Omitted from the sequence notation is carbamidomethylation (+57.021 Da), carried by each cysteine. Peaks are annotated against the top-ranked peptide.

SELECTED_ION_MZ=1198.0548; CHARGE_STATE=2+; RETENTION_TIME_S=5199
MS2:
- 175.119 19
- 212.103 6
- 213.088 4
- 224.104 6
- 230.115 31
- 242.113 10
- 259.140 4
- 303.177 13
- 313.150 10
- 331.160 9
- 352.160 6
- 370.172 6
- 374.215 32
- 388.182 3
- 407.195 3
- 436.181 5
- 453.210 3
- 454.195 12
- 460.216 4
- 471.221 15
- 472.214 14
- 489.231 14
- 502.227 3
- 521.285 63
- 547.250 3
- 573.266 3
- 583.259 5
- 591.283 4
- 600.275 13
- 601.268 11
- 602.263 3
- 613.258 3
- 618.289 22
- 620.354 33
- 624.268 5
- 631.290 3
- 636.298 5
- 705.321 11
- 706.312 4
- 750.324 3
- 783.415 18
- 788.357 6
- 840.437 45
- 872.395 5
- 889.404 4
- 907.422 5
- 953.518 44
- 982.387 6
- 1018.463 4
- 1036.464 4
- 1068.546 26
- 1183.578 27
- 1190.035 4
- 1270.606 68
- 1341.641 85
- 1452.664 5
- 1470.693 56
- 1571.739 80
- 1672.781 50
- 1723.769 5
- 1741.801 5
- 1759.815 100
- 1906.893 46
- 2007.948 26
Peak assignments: 175.119 y1+, 212.103 internal TQ-H2O, 230.115 internal TQ, 242.113 b3-H2O+, 303.177 y2+, 313.150 internal TTQ-H2O, 331.160 internal TTQ, 370.172 b4-H2O+, 374.215 y3+, 388.182 b4+, 471.221 b5-H2O+, 489.231 b5+, 521.285 y4+, 618.289 b6-H2O+, 620.354 y5+, 636.298 b6+, 705.321 b7-H2O+, 706.312 b7-NH3+, 783.415 y6+, 840.437 y7+, 907.422 b9-H2O+, 953.518 y8+, 1036.464 b10-H2O+, 1068.546 y9+, 1183.578 y10+, 1270.606 y11+, 1341.641 y12+, 1452.664 y13-H2O+, 1470.693 y13+, 1571.739 y14+, 1672.781 y15+, 1741.801 y16-H2O+, 1759.815 y16+, 1906.893 y17+, 2007.948 y18+
Sequence: GTTQTFSTTEASDDLGYVFAQR (confidence 0.99)
Modified residues: none | Calculated monoisotopic mass: 2394.0975 Da | Intensity explained: 87% | Cleavages seen: 18 of 21 | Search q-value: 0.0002 | Protein: TonB-dependent receptor (EHO51_18565, A0A3G8MAD8) | Observed mass: 2394.095 Da | Residues the ladder does not order: G1-Q4

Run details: The specimen is from Methylocystis hydrogenophila. Recorded for this sample: strain: SC2; material: cells. Digestion protease: trypsin. MS instrument: Q Exactive.